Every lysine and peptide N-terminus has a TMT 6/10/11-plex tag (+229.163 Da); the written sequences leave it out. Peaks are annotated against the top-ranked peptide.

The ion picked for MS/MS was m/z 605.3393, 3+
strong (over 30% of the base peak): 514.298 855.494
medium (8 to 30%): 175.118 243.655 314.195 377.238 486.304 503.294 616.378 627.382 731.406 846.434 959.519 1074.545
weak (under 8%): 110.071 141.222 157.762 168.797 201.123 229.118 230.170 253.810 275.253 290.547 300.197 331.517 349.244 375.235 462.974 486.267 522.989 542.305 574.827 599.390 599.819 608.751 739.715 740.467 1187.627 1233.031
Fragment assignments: 175.12 [y1 +R], 375.24 [y3 +SI], 503.29 [y4 +Q], 616.38 [y5 +L], 731.41 [y6 +D], 846.43 [y7 +D], 959.52 [y8 +I], 1074.55 [y9 +D], 1187.63 [y10 +L], 377.24 [b1 +F], 514.30 [b2 +H], 627.38 [b3 +L], 314.20 [b3^2], 740.47 [b4 +L], 855.49 [b5 +D], 542.31 [b7^2 +ID], 599.82 [b8^2 +D], 486.27 [y4-NH3], 349.24 [a1], 486.30 [a2], 599.39 [a3], 201.12 [internal SI], 229.12 [internal LD], 110.07 [Imm-H], 230.17 [tag ion]
Putative IDs:
  FHLLDIDDLQSIR (0.99)
Mods: only the fixed ones
Monoisotopic mass: 1812.9937 Da
Mass error: +1.3 ppm
Bond coverage: 11 of 12
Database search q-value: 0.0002
Precursor neutral mass: 1812.996 Da
Stretches of unproven order: S11-I12

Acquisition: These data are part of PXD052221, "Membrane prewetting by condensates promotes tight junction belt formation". The sample material stems from Canis lupus familiaris. Recorded for this sample: strain: MDCK-II. Digestion enzyme: trypsin. Spectra were acquired on Orbitrap Fusion Lumos.